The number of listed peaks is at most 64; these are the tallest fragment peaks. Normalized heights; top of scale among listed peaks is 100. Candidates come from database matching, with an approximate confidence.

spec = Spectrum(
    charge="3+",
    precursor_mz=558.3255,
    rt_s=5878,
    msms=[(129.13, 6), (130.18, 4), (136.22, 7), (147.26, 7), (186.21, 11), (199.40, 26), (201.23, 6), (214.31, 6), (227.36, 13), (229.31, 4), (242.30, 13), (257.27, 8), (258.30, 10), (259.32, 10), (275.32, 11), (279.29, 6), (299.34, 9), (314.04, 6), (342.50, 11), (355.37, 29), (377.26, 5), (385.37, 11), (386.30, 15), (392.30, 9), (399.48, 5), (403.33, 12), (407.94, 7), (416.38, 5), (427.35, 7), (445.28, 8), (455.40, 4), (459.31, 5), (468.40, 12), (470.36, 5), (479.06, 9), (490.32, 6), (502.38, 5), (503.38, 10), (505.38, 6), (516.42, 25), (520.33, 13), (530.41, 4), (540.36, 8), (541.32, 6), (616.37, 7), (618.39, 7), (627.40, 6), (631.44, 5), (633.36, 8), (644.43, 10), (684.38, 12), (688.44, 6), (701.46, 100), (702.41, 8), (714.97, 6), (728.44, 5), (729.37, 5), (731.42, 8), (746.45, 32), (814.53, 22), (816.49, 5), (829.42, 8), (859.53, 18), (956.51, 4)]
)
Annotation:
imm Y: 136.22
y1: 147.26
b2: 227.36
y2-H2O: 257.27
y2-NH3: 258.30
y2: 275.32
b3: 355.37
y3-H2O: 385.37
y3-NH3: 386.30
y3: 403.33
y7²⁺: 407.94
b4: 468.40
y4: 516.42
b5: 631.44
y5: 644.43
y6-NH3: 684.38
y6: 701.46
y6+i: 702.41
b6-H2O: 728.44
b6: 746.45
y7: 814.53
b7: 859.53
Best match: LIQLYDLLGQIQQK - confident, 99%
Elemental formula: C77H129N19O22
Intensity explained: 55%

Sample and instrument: The sample was prepared from Salmonella phage SPN3US. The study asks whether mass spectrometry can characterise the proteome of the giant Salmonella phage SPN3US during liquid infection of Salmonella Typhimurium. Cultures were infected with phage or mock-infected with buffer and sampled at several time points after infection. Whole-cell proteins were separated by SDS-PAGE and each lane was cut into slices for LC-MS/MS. Conditions of this sample: material: cells; medium: M9CA medium with glucose. For digestion, trypsin was used. Source instrument: Orbitrap Fusion Lumos. Fragment tolerance: 0.5 m/z.